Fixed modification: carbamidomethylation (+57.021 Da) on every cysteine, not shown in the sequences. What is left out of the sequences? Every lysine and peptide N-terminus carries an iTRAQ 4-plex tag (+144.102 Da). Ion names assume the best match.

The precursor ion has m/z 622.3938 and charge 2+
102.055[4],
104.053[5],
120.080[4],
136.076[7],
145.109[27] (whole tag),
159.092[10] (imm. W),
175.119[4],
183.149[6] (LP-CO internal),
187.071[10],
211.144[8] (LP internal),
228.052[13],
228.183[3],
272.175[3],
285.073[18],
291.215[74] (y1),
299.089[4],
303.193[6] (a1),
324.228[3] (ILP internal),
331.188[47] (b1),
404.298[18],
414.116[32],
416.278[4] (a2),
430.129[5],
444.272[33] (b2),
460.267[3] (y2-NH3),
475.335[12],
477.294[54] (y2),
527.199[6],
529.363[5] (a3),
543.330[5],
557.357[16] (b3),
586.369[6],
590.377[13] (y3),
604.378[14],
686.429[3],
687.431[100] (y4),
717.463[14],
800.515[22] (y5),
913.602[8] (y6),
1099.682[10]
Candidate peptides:
#1 WILPLWK | 99%
Modified residues: only the fixed ones | Theoretical neutral mass: 1242.7732 Da | Explained intensity: 69% | Source protein: Maestro heat-like repeat family member 4 (Mroh4, G3X8W1) | Species: Mus musculus | Order taken from the database: none

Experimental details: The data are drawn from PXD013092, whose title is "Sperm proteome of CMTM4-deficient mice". Organism(s): Mus musculus. Recorded for this sample: material: sperm; itraq mix: Cmtm4 knockout and wild type. Digestion was done with trypsin. The peptides were measured on Q Exactive.